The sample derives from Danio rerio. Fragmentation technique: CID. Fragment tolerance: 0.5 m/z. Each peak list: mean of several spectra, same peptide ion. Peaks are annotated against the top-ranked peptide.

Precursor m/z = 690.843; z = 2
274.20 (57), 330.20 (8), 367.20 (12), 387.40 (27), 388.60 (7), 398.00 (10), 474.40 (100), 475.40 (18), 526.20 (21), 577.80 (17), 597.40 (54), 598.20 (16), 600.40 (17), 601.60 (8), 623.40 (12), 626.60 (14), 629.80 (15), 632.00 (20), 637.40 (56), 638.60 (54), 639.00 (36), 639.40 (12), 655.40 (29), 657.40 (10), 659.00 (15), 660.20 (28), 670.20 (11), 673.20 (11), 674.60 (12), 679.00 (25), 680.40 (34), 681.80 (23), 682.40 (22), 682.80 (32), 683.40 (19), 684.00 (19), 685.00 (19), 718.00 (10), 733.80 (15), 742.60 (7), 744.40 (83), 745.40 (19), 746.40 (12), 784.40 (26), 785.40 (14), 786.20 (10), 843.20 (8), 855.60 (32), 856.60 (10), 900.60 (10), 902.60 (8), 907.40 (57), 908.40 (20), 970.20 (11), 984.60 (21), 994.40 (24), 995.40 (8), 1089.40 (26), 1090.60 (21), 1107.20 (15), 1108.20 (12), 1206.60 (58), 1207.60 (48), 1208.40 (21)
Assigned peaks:
- 274.20: y2
- 387.40: y3
- 474.40: y4
- 637.40: y5
- 784.40: y6
- 855.60: y7
- 984.60: y8
- 526.20: b5
- 597.40: b6
- 744.40: b7
- 907.40: b8
- 994.40: b9
- 1206.60: b11
- 681.80: prec-H2O²⁺
- 682.80: prec-NH3²⁺
- 475.40: y4 13C
- 745.40: b7 13C
- 785.40: y6 13C
- 856.60: y7 13C
- 908.40: b8 13C
- 995.40: b9 13C
- 1207.60: b11 13C
Peptide candidates:
1. Q(pyro)GVEEAFYSLVR: 0.99
Matched intensity: 54%
Bonds covered: 8 of 11